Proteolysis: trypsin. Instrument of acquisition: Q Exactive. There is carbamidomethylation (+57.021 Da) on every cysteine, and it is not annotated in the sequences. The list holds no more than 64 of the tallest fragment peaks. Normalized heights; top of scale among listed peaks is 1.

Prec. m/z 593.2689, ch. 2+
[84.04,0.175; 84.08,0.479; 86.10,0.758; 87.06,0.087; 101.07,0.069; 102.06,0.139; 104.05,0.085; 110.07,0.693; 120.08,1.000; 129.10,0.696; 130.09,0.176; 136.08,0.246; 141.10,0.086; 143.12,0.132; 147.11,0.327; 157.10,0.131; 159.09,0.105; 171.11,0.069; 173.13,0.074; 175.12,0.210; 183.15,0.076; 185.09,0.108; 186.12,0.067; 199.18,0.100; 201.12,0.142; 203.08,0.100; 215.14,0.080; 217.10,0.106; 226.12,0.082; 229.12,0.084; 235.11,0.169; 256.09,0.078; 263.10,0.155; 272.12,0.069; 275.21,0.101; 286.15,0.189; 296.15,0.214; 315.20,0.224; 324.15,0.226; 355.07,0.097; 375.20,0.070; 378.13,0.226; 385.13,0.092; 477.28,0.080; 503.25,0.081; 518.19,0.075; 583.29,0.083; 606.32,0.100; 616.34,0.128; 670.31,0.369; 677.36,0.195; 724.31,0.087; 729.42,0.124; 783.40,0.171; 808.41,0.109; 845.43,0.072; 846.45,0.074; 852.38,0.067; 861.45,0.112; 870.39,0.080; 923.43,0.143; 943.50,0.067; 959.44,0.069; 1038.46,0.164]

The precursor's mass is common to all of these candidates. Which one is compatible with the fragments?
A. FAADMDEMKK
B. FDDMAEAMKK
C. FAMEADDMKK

B
Ion types: b and y; matched: 3 for A, 10 for B and 3 for C.

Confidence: 99%
Identified fragments: immonium F (120.08), y1-H2O (129.10), immonium K-NH3 (84.08), y1 (147.11), b3 (378.13), y6 (677.36), y1-NH3 (130.09), immonium E-H2O (84.04), a2 (235.11), y9 (1038.46), b2 (263.10), y8 (923.43), immonium E (102.06), y7 (808.41), y2 (275.21), y5 (606.32), immonium M (104.05), y4 (477.28), int. AEA (272.12)